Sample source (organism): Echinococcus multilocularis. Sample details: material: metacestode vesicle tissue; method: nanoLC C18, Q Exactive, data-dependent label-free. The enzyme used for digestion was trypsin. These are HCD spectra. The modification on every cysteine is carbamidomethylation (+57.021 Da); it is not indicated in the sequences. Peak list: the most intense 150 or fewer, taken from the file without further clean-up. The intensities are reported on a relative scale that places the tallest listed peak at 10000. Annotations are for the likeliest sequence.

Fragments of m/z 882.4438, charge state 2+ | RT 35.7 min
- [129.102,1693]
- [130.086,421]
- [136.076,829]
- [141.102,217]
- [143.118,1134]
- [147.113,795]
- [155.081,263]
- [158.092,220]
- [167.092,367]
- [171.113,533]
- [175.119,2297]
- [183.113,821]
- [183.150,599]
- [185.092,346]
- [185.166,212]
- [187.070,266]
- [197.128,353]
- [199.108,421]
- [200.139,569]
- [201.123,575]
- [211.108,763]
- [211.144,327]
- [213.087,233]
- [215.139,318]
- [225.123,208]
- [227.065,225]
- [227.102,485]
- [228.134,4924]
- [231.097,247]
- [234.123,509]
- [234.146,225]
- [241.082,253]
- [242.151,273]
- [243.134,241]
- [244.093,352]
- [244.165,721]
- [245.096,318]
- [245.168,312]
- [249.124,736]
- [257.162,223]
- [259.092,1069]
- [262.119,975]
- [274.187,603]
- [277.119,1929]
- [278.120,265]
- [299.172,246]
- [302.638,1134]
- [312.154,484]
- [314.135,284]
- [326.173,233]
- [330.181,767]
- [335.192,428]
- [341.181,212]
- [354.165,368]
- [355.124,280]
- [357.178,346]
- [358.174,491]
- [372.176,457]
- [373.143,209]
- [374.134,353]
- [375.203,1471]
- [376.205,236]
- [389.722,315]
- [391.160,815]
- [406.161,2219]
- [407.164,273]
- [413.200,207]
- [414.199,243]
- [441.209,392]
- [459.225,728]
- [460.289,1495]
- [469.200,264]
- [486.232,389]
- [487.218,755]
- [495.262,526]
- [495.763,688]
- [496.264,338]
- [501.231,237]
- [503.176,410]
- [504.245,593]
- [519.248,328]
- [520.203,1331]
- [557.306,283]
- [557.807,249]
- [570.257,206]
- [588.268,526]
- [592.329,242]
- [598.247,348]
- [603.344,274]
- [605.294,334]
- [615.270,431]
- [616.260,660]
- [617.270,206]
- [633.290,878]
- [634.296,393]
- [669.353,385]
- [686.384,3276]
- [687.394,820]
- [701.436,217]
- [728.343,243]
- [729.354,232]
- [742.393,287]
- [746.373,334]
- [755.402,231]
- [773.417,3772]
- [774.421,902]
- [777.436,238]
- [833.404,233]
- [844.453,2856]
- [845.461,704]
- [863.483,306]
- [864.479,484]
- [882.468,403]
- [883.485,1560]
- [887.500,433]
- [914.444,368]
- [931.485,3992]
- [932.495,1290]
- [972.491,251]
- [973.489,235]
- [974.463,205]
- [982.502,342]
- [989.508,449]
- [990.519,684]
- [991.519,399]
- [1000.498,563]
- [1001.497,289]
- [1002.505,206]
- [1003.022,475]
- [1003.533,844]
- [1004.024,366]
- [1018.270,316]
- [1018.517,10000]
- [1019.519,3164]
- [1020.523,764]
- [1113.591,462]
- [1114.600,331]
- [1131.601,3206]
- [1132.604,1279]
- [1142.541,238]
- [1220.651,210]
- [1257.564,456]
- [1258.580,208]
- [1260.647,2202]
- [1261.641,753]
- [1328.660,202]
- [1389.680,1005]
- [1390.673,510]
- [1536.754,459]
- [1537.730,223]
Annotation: y1-NH3 at 158.092 | y1 at 175.119 | int(IS-H2O) at 183.113 | int(SP) at 185.092 | int(PE-CO) at 199.108 | a2 at 200.139 | int(IS) at 201.123 | b2-NH3 at 211.108 | int(EI-CO) at 215.139 | int(EI-H2O) at 225.123 | int(PE) at 227.102 | b2 at 228.134 | int(EE-CO) at 231.097 | int(NF-CO) at 234.123 | int(EE-H2O) at 241.082 | int(EI) at 243.134 | int(FE-CO) at 249.124 | y2-NH3 at 257.162 | int(EE) at 259.092 | int(NF) at 262.119 | y2 at 274.187 | int(FE) at 277.119 | int(FE) isotope at 278.120 | int(SPE) at 314.135 | int(EEI-H2O) at 354.165 | b3-NH3 at 358.174 | int(EEI) at 372.176 | b3 at 375.203 | b3 isotope at 376.205 | int(NFE) at 391.160 | int(FEE) at 406.161 | int(FEE) isotope at 407.164 | y4 at 460.289 | b4-H2O at 486.232 | b4-NH3 at 487.218 | b4 at 504.245 | int(FEEI) at 519.248 | int(NFEE) at 520.203 | a5 at 605.294 | b5-NH3 at 616.260 | b5 at 633.290 | b5 isotope at 634.296 | y6-NH3 at 669.353 | y6 at 686.384 | b6 at 746.373 | y7-H2O at 755.402 | y7 at 773.417 | y7 isotope at 774.421 | b7 at 833.404 | y8 at 844.453 | y8 isotope at 845.461 | y9 at 931.485 | y9 isotope at 932.495 | y10-H2O at 1000.498 | y10-H2O isotope at 1001.497 | y10-H2O 2nd isotope at 1002.505 | y10 at 1018.517 | y10 isotope at 1019.519 | y10 2nd isotope at 1020.523 | y11-H2O at 1113.591 | y11-H2O isotope at 1114.600 | y11 at 1131.601 | y11 isotope at 1132.604 | y12 at 1260.647 | y12 isotope at 1261.641 | y13 at 1389.680 | y13 isotope at 1390.673 | y14 at 1536.754
Top candidate: LNFEEISSASPESVVR
Assignment confidence: 0.99
Modified residues: none; Molecular formula: C76H122N20O28; Theoretical neutral mass: 1762.8737 Da; Matched intensity: 69%; Source protein: Ran GTPase activating protein 1 (EmuJ_000100600, A0A087VY63); Location: 572-587; Neutral mass: 1762.873 Da